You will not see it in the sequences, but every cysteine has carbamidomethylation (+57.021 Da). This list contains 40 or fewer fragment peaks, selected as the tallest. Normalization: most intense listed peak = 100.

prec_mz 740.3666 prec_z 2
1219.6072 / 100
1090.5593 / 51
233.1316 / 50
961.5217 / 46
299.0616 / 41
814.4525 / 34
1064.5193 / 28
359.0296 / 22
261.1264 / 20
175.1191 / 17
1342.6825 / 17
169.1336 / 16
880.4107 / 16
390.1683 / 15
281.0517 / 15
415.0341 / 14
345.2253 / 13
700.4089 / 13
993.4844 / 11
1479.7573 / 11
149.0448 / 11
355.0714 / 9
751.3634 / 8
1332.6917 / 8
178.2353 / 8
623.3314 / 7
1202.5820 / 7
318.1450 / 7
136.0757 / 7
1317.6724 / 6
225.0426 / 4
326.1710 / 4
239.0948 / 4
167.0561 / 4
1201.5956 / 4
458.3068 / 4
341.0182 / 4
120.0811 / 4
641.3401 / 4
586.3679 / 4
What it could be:
* M(ox)LEEFNNQLAVR - very strong, 99%
Precursor error: -0.1 ppm
Matched intensity: 59%
Cleavages seen: 10 of 11
Source protein: Pulmonary surfactant-associated protein B (LOC113497828, A0A7E5VYH6)
Neutral mass: 1478.719 Da
Stretches of unproven order: A10-V11
Identified fragments: 120.0811 is imm(F), 175.1191 is y1, 233.1316 is a2, 261.1264 is b2, 326.1710 is b3-CH4SO, 345.2253 is y3, 390.1683 is b3, 458.3068 is y4, 586.3679 is y5, 700.4089 is y6, 814.4525 is y7, 961.5217 is y8, 1090.5593 is y9, 1201.5956 is y10-H2O, 1202.5820 is y10-NH3, 1219.6072 is y10, 1332.6917 is y11

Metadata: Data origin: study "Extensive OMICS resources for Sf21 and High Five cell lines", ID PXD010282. The study's record names Spodoptera frugiperda and Trichoplusia ni. Recorded for this sample: strain: High Five; material: cells; extract: tryptic peptides, high pH reversed-phase prefractionated; method: MaxQuant Andromeda peak list, HCD FTMS. Peptides were generated by digestion with trypsin. Fragment m/z values are singly charged equivalents where a charge could be assigned, and as recorded otherwise.